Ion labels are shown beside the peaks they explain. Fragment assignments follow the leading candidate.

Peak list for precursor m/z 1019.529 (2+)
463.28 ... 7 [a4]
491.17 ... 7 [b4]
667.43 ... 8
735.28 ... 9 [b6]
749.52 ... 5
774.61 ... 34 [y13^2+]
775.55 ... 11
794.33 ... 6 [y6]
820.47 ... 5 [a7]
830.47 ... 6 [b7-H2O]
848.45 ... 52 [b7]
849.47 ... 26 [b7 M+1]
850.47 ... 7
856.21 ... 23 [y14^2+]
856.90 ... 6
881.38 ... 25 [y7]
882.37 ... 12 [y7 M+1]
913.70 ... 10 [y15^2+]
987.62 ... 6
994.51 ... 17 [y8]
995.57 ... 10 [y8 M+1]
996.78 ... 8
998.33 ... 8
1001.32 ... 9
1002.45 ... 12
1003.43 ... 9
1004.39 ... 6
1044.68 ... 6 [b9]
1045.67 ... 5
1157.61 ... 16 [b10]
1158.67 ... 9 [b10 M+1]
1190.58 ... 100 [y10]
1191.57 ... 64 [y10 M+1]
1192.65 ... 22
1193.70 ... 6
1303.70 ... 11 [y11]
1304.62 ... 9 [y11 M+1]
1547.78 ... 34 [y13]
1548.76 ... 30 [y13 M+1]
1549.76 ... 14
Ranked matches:
#1 IVDYPFLPVISDQNDFR | 0.90
PTMs: none
Explained intensity: 79%
Bond coverage: 8 of 16
Neutral mass: 2037.043 Da
Stretches of unproven order: I1-V2, P5-F6, P8-V9, D12-R17

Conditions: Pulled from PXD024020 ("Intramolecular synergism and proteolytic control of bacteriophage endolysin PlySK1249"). The study covers Streptococcus agalactiae FSL S3-026 and Streptococcus dysgalactiae subsp. equisimilis SK1249. Proteins were proteolysed with trypsin. Fragment masses are of low resolution, good to about 0.5 m/z.